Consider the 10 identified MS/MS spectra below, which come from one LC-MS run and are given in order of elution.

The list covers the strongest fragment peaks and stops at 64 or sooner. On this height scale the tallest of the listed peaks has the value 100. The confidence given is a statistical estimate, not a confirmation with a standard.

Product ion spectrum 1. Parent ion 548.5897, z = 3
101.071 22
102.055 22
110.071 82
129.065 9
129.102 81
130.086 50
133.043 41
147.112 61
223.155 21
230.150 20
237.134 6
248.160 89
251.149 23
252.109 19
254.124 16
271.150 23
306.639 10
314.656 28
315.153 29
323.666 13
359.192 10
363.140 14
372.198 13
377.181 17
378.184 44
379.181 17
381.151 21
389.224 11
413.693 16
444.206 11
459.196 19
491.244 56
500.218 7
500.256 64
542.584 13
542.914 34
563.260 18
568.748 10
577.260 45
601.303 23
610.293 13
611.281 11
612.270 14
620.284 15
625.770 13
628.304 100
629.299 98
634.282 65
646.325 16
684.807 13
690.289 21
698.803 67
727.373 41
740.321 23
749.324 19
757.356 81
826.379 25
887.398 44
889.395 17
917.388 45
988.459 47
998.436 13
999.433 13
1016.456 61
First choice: NRTQEQC(+57.02)VHNETK
Probability correct: 0.99
Also possible: none
What each peak is:
101.071 22 imm(Q)
102.055 22 imm(E)
110.071 82 imm(H)
129.065 9 n/a
129.102 81 y1-H2O
130.086 50 y1-NH3
133.043 41 imm(C(cam))
147.112 61 y1
223.155 21 n/a
230.150 20 y2-H2O
237.134 6 internal VH
248.160 89 y2
251.149 23 n/a
252.109 19 internal HN
254.124 16 b2-NH3
271.150 23 b2
306.639 10 b5-NH3(2+)
314.656 28 y5(2+)
315.153 29 b5(2+)
323.666 13 n/a
359.192 10 y3-H2O
363.140 14 internal HNE-H2O
372.198 13 b3
377.181 17 n/a
378.184 44 n/a
379.181 17 b6(2+)
381.151 21 internal HNE
389.224 11 n/a
413.693 16 n/a
444.206 11 y7(2+)
459.196 19 b7(2+)
491.244 56 y4
500.218 7 b8-NH3(2+)
500.256 64 b4
542.584 13 precursor-H2O(3+)
542.914 34 precursor-NH3(3+)
563.260 18 n/a
568.748 10 b9-NH3(2+)
577.260 45 b9(2+)
601.303 23 a5
610.293 13 y5-H2O
611.281 11 n/a
612.270 14 b5-NH3
620.284 15 n/a
625.770 13 b10-NH3(2+)
628.304 100 y5
629.299 98 b5
634.282 65 b10(2+)
646.325 16 n/a
684.807 13 n/a
690.289 21 b11-NH3(2+)
698.803 67 b11(2+)
727.373 41 y6
740.321 23 n/a
749.324 19 b12(2+)
757.356 81 b6
826.379 25 n/a
887.398 44 y7
889.395 17 a7
917.388 45 b7
988.459 47 a8
998.436 13 b8-H2O
999.433 13 b8-NH3
1016.456 61 b8

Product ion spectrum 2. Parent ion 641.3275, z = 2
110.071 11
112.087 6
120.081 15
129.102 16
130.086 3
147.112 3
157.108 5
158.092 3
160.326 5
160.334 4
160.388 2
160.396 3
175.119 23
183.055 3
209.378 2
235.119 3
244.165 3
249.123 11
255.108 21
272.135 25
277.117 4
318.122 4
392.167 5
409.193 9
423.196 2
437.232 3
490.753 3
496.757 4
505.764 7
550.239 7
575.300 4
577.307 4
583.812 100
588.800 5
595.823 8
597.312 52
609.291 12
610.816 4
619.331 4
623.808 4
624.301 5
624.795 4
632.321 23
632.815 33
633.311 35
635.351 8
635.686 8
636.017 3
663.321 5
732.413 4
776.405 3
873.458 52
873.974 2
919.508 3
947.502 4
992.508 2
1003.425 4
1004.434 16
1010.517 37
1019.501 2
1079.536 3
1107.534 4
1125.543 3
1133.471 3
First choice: DRHPLLGSAC(+57.02)R
Probability correct: 0.99
Also possible: none
What each peak is:
110.071 11 imm(H)
112.087 6 imm(R-NH3)
120.081 15 n/a
129.102 16 n/a
130.086 3 n/a
147.112 3 n/a
157.108 5 y1-H2O
158.092 3 y1-NH3
160.326 5 n/a
160.334 4 n/a
160.388 2 n/a
160.396 3 n/a
175.119 23 y1
183.055 3 n/a
209.378 2 n/a
235.119 3 internal HP
244.165 3 n/a
249.123 11 n/a
255.108 21 b2-NH3
272.135 25 b2
277.117 4 n/a
318.122 4 y2-NH3
392.167 5 b3-NH3
409.193 9 b3
423.196 2 n/a
437.232 3 y8(2+)
490.753 3 n/a
496.757 4 y9-H2O(2+)
505.764 7 y9(2+)
550.239 7 y5
575.300 4 y10-NH3(2+)
577.307 4 n/a
583.812 100 y10(2+)
588.800 5 n/a
595.823 8 n/a
597.312 52 n/a
609.291 12 n/a
610.816 4 n/a
619.331 4 b5
623.808 4 n/a
624.301 5 n/a
624.795 4 n/a
632.321 23 precursor-H2O(2+)
632.815 33 precursor-NH3(2+)
633.311 35 precursor-NH3(2+) iso1
635.351 8 n/a
635.686 8 n/a
636.017 3 n/a
663.321 5 y6
732.413 4 b6
776.405 3 y7
873.458 52 y8
873.974 2 n/a
919.508 3 a9
947.502 4 b9
992.508 2 y9-H2O
1003.425 4 n/a
1004.434 16 n/a
1010.517 37 y9
1019.501 2 n/a
1079.536 3 a10
1107.534 4 b10
1125.543 3 n/a
1133.471 3 n/a

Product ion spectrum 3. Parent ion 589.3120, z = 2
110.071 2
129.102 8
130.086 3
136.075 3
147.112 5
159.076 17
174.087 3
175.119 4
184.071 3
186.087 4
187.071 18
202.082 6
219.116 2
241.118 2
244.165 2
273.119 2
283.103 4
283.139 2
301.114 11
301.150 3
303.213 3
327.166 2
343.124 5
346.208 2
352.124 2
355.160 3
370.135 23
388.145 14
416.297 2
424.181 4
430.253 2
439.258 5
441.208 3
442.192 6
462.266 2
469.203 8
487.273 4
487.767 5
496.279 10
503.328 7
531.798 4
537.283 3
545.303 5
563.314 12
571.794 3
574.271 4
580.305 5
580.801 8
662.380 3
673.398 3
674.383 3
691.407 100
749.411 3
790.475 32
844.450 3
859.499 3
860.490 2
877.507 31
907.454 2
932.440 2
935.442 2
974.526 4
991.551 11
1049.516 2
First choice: DANSVTSSLRK
Probability correct: 0.99
Also possible: none
What each peak is:
110.071 2 n/a
129.102 8 y1-H2O
130.086 3 y1-NH3
136.075 3 n/a
147.112 5 y1
159.076 17 a2
174.087 3 internal NS-CO
175.119 4 n/a
184.071 3 internal NS-H2O
186.087 4 internal AN
187.071 18 b2
202.082 6 internal NS
219.116 2 n/a
241.118 2 n/a
244.165 2 n/a
273.119 2 a3
283.103 4 b3-H2O
283.139 2 internal NSV-H2O
301.114 11 b3
301.150 3 internal NSV
303.213 3 y2
327.166 2 n/a
343.124 5 n/a
346.208 2 y6(2+)
352.124 2 n/a
355.160 3 n/a
370.135 23 b4-H2O
388.145 14 b4
416.297 2 y3
424.181 4 n/a
430.253 2 y8-H2O(2+)
439.258 5 y8(2+)
441.208 3 n/a
442.192 6 n/a
462.266 2 n/a
469.203 8 b5-H2O
487.273 4 y9-H2O(2+)
487.767 5 y9-NH3(2+)
496.279 10 y9(2+)
503.328 7 y4
531.798 4 y10(2+)
537.283 3 n/a
545.303 5 n/a
563.314 12 n/a
571.794 3 n/a
574.271 4 n/a
580.305 5 precursor-H2O(2+)
580.801 8 precursor-NH3(2+)
662.380 3 n/a
673.398 3 y6-H2O
674.383 3 y6-NH3
691.407 100 y6
749.411 3 n/a
790.475 32 y7
844.450 3 n/a
859.499 3 y8-H2O
860.490 2 n/a
877.507 31 y8
907.454 2 n/a
932.440 2 n/a
935.442 2 n/a
974.526 4 y9-NH3
991.551 11 y9
1049.516 2 n/a

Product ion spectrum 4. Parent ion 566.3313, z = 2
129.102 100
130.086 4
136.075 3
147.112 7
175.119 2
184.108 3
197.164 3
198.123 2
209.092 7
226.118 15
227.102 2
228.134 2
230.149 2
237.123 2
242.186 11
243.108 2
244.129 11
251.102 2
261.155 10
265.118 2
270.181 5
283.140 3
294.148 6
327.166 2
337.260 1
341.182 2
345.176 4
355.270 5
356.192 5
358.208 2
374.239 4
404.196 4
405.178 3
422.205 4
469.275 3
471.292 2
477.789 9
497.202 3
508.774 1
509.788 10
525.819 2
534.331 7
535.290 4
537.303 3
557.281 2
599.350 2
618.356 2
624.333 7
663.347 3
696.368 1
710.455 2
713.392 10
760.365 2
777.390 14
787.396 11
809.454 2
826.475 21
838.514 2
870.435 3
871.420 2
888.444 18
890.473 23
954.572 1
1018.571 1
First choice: IKINQIQM(+15.99)K
Probability correct: 0.99
Also possible: none
What each peak is:
129.102 100 y1-H2O
130.086 4 y1-NH3
136.075 3 n/a
147.112 7 y1
175.119 2 n/a
184.108 3 n/a
197.164 3 n/a
198.123 2 n/a
209.092 7 n/a
226.118 15 n/a
227.102 2 n/a
228.134 2 n/a
230.149 2 y2-CH4SO
237.123 2 n/a
242.186 11 b2
243.108 2 n/a
244.129 11 n/a
251.102 2 n/a
261.155 10 n/a
265.118 2 n/a
270.181 5 n/a
283.140 3 n/a
294.148 6 y2
327.166 2 n/a
337.260 1 b3-H2O
341.182 2 n/a
345.176 4 n/a
355.270 5 b3
356.192 5 internal INQ
358.208 2 y3-CH4SO
374.239 4 n/a
404.196 4 y3-H2O
405.178 3 y3-NH3
422.205 4 y3
469.275 3 internal INQI
471.292 2 y4-CH4SO
477.789 9 y8-CH4SO(2+)
497.202 3 n/a
508.774 1 n/a
509.788 10 y8(2+)
525.819 2 n/a
534.331 7 precursor-CH4SO(2+)
535.290 4 y4
537.303 3 n/a
557.281 2 n/a
599.350 2 y5-CH4SO
618.356 2 n/a
624.333 7 n/a
663.347 3 y5
696.368 1 n/a
710.455 2 b6
713.392 10 y6-CH4SO
760.365 2 y6-NH3
777.390 14 y6
787.396 11 n/a
809.454 2 n/a
826.475 21 y7-CH4SO
838.514 2 b7
870.435 3 n/a
871.420 2 n/a
888.444 18 n/a
890.473 23 y7
954.572 1 y8-CH4SO
1018.571 1 y8

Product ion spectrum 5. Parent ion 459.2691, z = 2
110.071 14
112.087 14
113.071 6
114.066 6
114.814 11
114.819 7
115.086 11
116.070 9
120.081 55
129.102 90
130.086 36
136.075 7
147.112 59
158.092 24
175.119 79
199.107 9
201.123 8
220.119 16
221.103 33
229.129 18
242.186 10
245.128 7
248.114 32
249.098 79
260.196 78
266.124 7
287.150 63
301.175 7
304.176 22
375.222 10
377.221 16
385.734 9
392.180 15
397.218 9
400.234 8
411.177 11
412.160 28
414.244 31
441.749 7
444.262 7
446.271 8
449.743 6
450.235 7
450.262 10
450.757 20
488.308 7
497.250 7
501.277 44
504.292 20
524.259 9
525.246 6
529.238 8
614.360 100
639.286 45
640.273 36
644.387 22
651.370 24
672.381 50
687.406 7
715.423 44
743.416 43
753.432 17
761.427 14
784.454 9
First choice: FRLSPAAR
Probability correct: 0.99
Also possible: none
What each peak is:
110.071 14 n/a
112.087 14 imm(R-NH3)
113.071 6 n/a
114.066 6 n/a
114.814 11 n/a
114.819 7 n/a
115.086 11 n/a
116.070 9 n/a
120.081 55 imm(F)
129.102 90 n/a
130.086 36 n/a
136.075 7 n/a
147.112 59 n/a
158.092 24 y1-NH3
175.119 79 y1
199.107 9 n/a
201.123 8 internal LS
220.119 16 n/a
221.103 33 n/a
229.129 18 y2-NH3
242.186 10 n/a
245.128 7 n/a
248.114 32 n/a
249.098 79 n/a
260.196 78 n/a
266.124 7 n/a
287.150 63 b2-NH3
301.175 7 b5(2+)
304.176 22 b2
375.222 10 n/a
377.221 16 y7-NH3(2+)
385.734 9 y7(2+)
392.180 15 n/a
397.218 9 y4-NH3
400.234 8 b3-NH3
411.177 11 n/a
412.160 28 n/a
414.244 31 y4
441.749 7 n/a
444.262 7 n/a
446.271 8 n/a
449.743 6 n/a
450.235 7 n/a
450.262 10 precursor-H2O(2+)
450.757 20 precursor-NH3(2+)
488.308 7 n/a
497.250 7 n/a
501.277 44 y5
504.292 20 b4
524.259 9 n/a
525.246 6 n/a
529.238 8 n/a
614.360 100 y6
639.286 45 n/a
640.273 36 n/a
644.387 22 a6
651.370 24 n/a
672.381 50 b6
687.406 7 n/a
715.423 44 a7
743.416 43 b7
753.432 17 y7-NH3
761.427 14 n/a
784.454 9 n/a

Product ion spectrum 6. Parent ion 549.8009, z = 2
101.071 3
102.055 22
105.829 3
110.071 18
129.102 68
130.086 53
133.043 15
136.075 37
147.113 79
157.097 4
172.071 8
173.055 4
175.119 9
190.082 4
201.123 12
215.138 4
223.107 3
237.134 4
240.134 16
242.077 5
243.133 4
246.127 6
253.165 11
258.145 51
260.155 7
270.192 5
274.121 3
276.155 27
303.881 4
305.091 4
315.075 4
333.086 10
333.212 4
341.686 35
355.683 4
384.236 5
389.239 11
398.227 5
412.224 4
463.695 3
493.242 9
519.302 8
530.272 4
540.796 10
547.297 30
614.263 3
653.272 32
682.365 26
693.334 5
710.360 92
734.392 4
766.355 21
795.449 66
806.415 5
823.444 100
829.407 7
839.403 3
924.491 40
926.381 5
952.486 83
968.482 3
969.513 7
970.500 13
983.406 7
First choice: IRNYYLEK
Probability correct: 0.99
Also possible: none
What each peak is:
101.071 3 n/a
102.055 22 imm(E)
105.829 3 n/a
110.071 18 n/a
129.102 68 y1-H2O
130.086 53 y1-NH3
133.043 15 n/a
136.075 37 imm(Y)
147.113 79 y1
157.097 4 n/a
172.071 8 n/a
173.055 4 n/a
175.119 9 n/a
190.082 4 n/a
201.123 12 n/a
215.138 4 internal LE-CO
223.107 3 n/a
237.134 4 n/a
240.134 16 n/a
242.077 5 n/a
243.133 4 internal LE
246.127 6 n/a
253.165 11 b2-NH3
258.145 51 y2-H2O
260.155 7 n/a
270.192 5 b2
274.121 3 n/a
276.155 27 y2
303.881 4 n/a
305.091 4 n/a
315.075 4 n/a
333.086 10 n/a
333.212 4 n/a
341.686 35 n/a
355.683 4 b5(2+)
384.236 5 b3
389.239 11 y3
398.227 5 n/a
412.224 4 b6(2+)
463.695 3 n/a
493.242 9 n/a
519.302 8 a4
530.272 4 b4-NH3
540.796 10 precursor-H2O(2+)
547.297 30 b4
614.263 3 n/a
653.272 32 n/a
682.365 26 a5
693.334 5 b5-NH3
710.360 92 b5
734.392 4 n/a
766.355 21 n/a
795.449 66 a6
806.415 5 b6-NH3
823.444 100 b6
829.407 7 y6
839.403 3 n/a
924.491 40 a7
926.381 5 n/a
952.486 83 b7
968.482 3 y7-NH3
969.513 7 n/a
970.500 13 n/a
983.406 7 n/a

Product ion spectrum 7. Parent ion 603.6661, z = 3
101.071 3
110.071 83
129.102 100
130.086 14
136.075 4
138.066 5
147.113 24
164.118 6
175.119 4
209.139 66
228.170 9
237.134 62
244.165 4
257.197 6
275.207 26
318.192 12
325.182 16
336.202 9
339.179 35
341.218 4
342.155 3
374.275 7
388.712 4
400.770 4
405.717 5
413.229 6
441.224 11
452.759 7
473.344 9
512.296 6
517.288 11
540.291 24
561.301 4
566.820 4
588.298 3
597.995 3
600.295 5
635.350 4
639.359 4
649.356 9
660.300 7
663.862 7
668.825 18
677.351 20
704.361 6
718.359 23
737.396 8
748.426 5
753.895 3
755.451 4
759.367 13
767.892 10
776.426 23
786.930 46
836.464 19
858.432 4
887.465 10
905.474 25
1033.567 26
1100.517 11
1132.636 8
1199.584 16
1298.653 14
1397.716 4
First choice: HVVFGHVKEGMDVVKK
Probability correct: 0.99
Also possible: none
What each peak is:
101.071 3 n/a
110.071 83 imm(H)
129.102 100 y1-H2O
130.086 14 y1-NH3
136.075 4 n/a
138.066 5 n/a
147.113 24 y1
164.118 6 n/a
175.119 4 n/a
209.139 66 a2
228.170 9 internal VK
237.134 62 b2
244.165 4 n/a
257.197 6 y2-H2O
275.207 26 y2
318.192 12 b3-H2O
325.182 16 n/a
336.202 9 b3
339.179 35 b6(2+)
341.218 4 n/a
342.155 3 internal FGH
374.275 7 y3
388.712 4 b7(2+)
400.770 4 n/a
405.717 5 n/a
413.229 6 n/a
441.224 11 internal VFGH
452.759 7 b8(2+)
473.344 9 y4
512.296 6 a5
517.288 11 n/a
540.291 24 b5
561.301 4 n/a
566.820 4 y10(2+)
588.298 3 n/a
597.995 3 precursor-NH3(3+)
600.295 5 n/a
635.350 4 y11(2+)
639.359 4 n/a
649.356 9 a6
660.300 7 n/a
663.862 7 y12(2+)
668.825 18 b12(2+)
677.351 20 b6
704.361 6 n/a
718.359 23 b13(2+)
737.396 8 y13(2+)
748.426 5 n/a
753.895 3 n/a
755.451 4 n/a
759.367 13 n/a
767.892 10 b14(2+)
776.426 23 n/a
786.930 46 y14(2+)
836.464 19 y15(2+)
858.432 4 n/a
887.465 10 y8-H2O
905.474 25 y8
1033.567 26 n/a
1100.517 11 n/a
1132.636 8 y10
1199.584 16 n/a
1298.653 14 n/a
1397.716 4 n/a

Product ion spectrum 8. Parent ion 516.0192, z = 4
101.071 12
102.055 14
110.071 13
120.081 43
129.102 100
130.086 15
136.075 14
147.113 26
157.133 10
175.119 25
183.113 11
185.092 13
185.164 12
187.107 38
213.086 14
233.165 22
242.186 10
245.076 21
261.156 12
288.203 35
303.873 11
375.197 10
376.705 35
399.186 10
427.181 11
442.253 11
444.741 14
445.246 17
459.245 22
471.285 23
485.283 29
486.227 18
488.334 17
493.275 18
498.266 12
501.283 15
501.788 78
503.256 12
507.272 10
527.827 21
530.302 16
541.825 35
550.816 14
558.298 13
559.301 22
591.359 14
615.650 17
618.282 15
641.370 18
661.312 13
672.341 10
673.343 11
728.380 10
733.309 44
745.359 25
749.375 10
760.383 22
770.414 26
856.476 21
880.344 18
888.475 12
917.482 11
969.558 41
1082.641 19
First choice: IKKLEDEILVM(+15.99)DDQNNK
Probability correct: 0.99
Also possible: none
What each peak is:
101.071 12 imm(Q)
102.055 14 imm(E)
110.071 13 n/a
120.081 43 n/a
129.102 100 y1-H2O
130.086 15 y1-NH3
136.075 14 n/a
147.113 26 y1
157.133 10 n/a
175.119 25 n/a
183.113 11 n/a
185.092 13 n/a
185.164 12 n/a
187.107 38 n/a
213.086 14 n/a
233.165 22 n/a
242.186 10 b2
245.076 21 n/a
261.156 12 y2
288.203 35 n/a
303.873 11 n/a
375.197 10 y3
376.705 35 n/a
399.186 10 n/a
427.181 11 n/a
442.253 11 n/a
444.741 14 n/a
445.246 17 n/a
459.245 22 n/a
471.285 23 n/a
485.283 29 b8(2+)
486.227 18 y4-NH3
488.334 17 n/a
493.275 18 n/a
498.266 12 n/a
501.283 15 n/a
501.788 78 n/a
503.256 12 y4
507.272 10 n/a
527.827 21 n/a
530.302 16 n/a
541.825 35 b9(2+)
550.816 14 n/a
558.298 13 n/a
559.301 22 n/a
591.359 14 b10(2+)
615.650 17 n/a
618.282 15 y5
641.370 18 n/a
661.312 13 n/a
672.341 10 n/a
673.343 11 n/a
728.380 10 n/a
733.309 44 y6
745.359 25 n/a
749.375 10 n/a
760.383 22 n/a
770.414 26 n/a
856.476 21 b7
880.344 18 y7
888.475 12 n/a
917.482 11 n/a
969.558 41 b8
1082.641 19 b9

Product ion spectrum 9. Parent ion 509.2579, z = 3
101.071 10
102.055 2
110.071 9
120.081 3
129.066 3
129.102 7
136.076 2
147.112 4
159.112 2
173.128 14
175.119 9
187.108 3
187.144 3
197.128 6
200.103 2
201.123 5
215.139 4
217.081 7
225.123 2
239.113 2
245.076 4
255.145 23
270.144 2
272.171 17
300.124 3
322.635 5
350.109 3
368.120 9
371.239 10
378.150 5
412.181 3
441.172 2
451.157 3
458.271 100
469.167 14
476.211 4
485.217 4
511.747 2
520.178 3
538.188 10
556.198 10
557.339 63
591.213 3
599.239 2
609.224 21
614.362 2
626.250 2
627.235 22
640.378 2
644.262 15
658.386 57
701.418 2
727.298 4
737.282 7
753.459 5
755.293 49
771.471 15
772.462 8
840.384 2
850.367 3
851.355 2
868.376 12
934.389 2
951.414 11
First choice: DDHTSAQLTVSVPR
Probability correct: 0.99
Also possible: none
What each peak is:
101.071 10 imm(Q)
102.055 2 n/a
110.071 9 imm(H)
120.081 3 n/a
129.066 3 n/a
129.102 7 n/a
136.076 2 n/a
147.112 4 n/a
159.112 2 internal VS-CO
173.128 14 internal TV-CO
175.119 9 y1
187.108 3 internal VS
187.144 3 internal LT-CO
197.128 6 internal VP
200.103 2 internal AQ
201.123 5 internal TV
215.139 4 internal LT
217.081 7 n/a
225.123 2 n/a
239.113 2 internal HT
245.076 4 n/a
255.145 23 y2-NH3
270.144 2 n/a
272.171 17 y2
300.124 3 n/a
322.635 5 n/a
350.109 3 b3-H2O
368.120 9 b3
371.239 10 y3
378.150 5 b7(2+)
412.181 3 n/a
441.172 2 a4
451.157 3 b4-H2O
458.271 100 y4
469.167 14 b4
476.211 4 b9-H2O(2+)
485.217 4 b9(2+)
511.747 2 n/a
520.178 3 n/a
538.188 10 b5-H2O
556.198 10 b5
557.339 63 y5
591.213 3 n/a
599.239 2 a6
609.224 21 b6-H2O
614.362 2 n/a
626.250 2 n/a
627.235 22 b6
640.378 2 y6-H2O
644.262 15 n/a
658.386 57 y6
701.418 2 n/a
727.298 4 a7
737.282 7 b7-H2O
753.459 5 y7-H2O
755.293 49 b7
771.471 15 y7
772.462 8 n/a
840.384 2 a8
850.367 3 b8-H2O
851.355 2 b8-NH3
868.376 12 b8
934.389 2 n/a
951.414 11 b9-H2O

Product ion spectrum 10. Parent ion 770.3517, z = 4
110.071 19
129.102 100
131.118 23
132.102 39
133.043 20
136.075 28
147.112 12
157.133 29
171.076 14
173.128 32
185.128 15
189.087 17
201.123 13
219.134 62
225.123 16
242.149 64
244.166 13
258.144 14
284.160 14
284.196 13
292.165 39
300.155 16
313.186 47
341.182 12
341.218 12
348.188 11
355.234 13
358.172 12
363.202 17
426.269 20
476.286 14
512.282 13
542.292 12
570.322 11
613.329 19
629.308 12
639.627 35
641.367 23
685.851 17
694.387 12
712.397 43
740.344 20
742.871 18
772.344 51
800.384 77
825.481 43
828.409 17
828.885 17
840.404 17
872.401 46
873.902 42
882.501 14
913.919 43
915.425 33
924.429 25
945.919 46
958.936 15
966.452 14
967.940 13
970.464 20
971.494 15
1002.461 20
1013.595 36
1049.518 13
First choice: IQAIDATDSC(+57.02)IM(+15.99)SIGFDHM(+15.99)EGLEHVEK
Probability correct: 0.90
Also possible: none
What each peak is:
110.071 19 imm(H)
129.102 100 y1-H2O
131.118 23 n/a
132.102 39 n/a
133.043 20 imm(C(cam))
136.075 28 n/a
147.112 12 y1
157.133 29 n/a
171.076 14 n/a
173.128 32 n/a
185.128 15 n/a
189.087 17 n/a
201.123 13 n/a
219.134 62 n/a
225.123 16 b2-NH3
242.149 64 b2
244.166 13 n/a
258.144 14 y2-H2O
284.160 14 n/a
284.196 13 n/a
292.165 39 n/a
300.155 16 internal AID
313.186 47 b3
341.182 12 n/a
341.218 12 n/a
348.188 11 n/a
355.234 13 n/a
358.172 12 n/a
363.202 17 n/a
426.269 20 b4
476.286 14 n/a
512.282 13 y4
542.292 12 n/a
570.322 11 n/a
613.329 19 n/a
629.308 12 n/a
639.627 35 n/a
641.367 23 n/a
685.851 17 n/a
694.387 12 n/a
712.397 43 n/a
740.344 20 y13-CH4SO(2+)
742.871 18 n/a
772.344 51 y13(2+)
800.384 77 n/a
825.481 43 n/a
828.409 17 b8
828.885 17 y14(2+)
840.404 17 y15-CH4SO(2+)
872.401 46 y15(2+)
873.902 42 n/a
882.501 14 n/a
913.919 43 y16-CH4SO(2+)
915.425 33 n/a
924.429 25 n/a
945.919 46 y16(2+)
958.936 15 n/a
966.452 14 n/a
967.940 13 n/a
970.464 20 y17-CH4SO(2+)
971.494 15 n/a
1002.461 20 y17(2+)
1013.595 36 n/a
1049.518 13 n/a

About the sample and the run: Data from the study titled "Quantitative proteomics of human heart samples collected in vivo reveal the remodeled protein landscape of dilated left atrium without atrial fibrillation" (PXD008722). Organism: Homo sapiens. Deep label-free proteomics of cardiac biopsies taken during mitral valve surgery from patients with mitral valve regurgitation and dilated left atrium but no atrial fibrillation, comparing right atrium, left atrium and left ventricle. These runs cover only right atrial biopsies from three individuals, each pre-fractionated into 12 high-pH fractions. Sample details: material: right atrium biopsy; clinical group: mitral valve regurgitation; fraction: 2. Digestion of the proteins employed trypsin. Instrument used: Q Exactive. Fragmentation used: HCD.